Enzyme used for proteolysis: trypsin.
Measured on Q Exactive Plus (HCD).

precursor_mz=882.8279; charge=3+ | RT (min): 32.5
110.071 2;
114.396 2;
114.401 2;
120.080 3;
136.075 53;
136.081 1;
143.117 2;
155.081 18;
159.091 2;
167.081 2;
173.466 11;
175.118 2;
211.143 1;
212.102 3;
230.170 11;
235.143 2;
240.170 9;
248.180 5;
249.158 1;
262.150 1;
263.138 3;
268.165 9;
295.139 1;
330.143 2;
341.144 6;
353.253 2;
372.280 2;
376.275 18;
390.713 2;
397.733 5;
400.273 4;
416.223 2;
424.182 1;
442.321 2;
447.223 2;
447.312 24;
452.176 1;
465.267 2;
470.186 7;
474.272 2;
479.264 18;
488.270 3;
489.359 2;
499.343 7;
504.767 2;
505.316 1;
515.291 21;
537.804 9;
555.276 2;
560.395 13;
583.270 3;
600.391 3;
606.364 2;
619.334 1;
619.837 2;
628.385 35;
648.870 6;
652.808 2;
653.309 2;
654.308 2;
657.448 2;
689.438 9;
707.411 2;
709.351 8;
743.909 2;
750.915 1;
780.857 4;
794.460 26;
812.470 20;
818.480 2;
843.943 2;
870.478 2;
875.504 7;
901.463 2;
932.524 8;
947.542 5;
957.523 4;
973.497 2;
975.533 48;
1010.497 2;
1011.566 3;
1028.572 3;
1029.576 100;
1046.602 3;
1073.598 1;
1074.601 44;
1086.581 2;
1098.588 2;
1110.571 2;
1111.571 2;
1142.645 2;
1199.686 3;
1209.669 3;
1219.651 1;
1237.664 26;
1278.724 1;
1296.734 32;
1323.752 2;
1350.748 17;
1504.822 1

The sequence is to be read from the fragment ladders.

Precursor m/z = 882.8279, charge = 3+, neutral mass = 2645.462 Da.

y ions: C-terminus first, starting mass water plus a proton (19.018):
y1 376.275: +357.257 = K(+229.16)
y2 447.312: +71.037 = A
y3 560.395: +113.083 = L/I
y4 689.438: +129.043 = E
y5 818.480: +129.042 = E
y6 875.504: +57.024 = G
y7 932.524: +57.020 = G
y8 1029.576: +97.052 = P
y10 1199.686: +170.110 = a gap that fits A + V, or G + L/I (order open)
y11 1296.734: +97.048 = P
End of the y ladder to MH+: 1349.74 = a gap, not read here

Reading the b ions from the N-terminus, with a proton (1.007) as the start:
b2 400.273: +399.266 = a gap that fits A + V, or G + L/I, after taking off the terminal +229.16 (order open)
b3 499.343: +99.070 = V
b4 628.385: +129.042 = E
b6 812.470: +184.085 = a gap that fits P + S (order open)
b7 975.533: +163.063 = Y
b8 1074.601: +99.068 = V
b9 1237.664: +163.063 = Y
b10 1350.748: +113.084 = L/I
b12 1504.822: +154.074 = a gap that fits G + P (order open)

From b 1504.822, y 1199.686 and the neutral mass: 57.03 = G
From b 1504.822, y 1029.576 and the neutral mass: 113.08 = L/I

So far the sequence reads [399.266]VE[184.085]YVYLPGLPGGEELAK[TMT6plex], with masses in place of the unread parts. Any L could be I.

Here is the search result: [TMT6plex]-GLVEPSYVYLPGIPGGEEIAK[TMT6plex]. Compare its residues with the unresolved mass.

399.266: [TMT6plex]-GL, 399.268 by calculation
184.085: PS, 184.085 by calculation
The peptide's calculated mass is 2645.472 Da.

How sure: 99%
Explained peaks: imm Y 136.075, PG internal 155.081, LP internal 211.143, PGG internal 212.102, whole tag 230.170, YV-CO internal 235.143, YV internal 263.138, LPG internal 268.165, PGGE internal 341.144, a2 372.280, y1 376.275, b2 400.273, PSYV internal 447.223, y2 447.312, PGGEE internal 470.186, b3 499.343, y8++ 515.291, y3 560.395, PGGEEI internal 583.270, a4 600.391, b4 628.385, y11++ 648.870, y4 689.438, b6-H2O 794.460, b6 812.470, y5 818.480, y6 875.504, y7 932.524, a7 947.542, b7-H2O 957.523, b7 975.533, y8-H2O 1011.566, y8 1029.576, a8 1046.602, b8 1074.601, y10 1199.686, a9 1209.669, b9-H2O 1219.651, b9 1237.664, y11-H2O 1278.724, y11 1296.734, b10 1350.748, b12 1504.822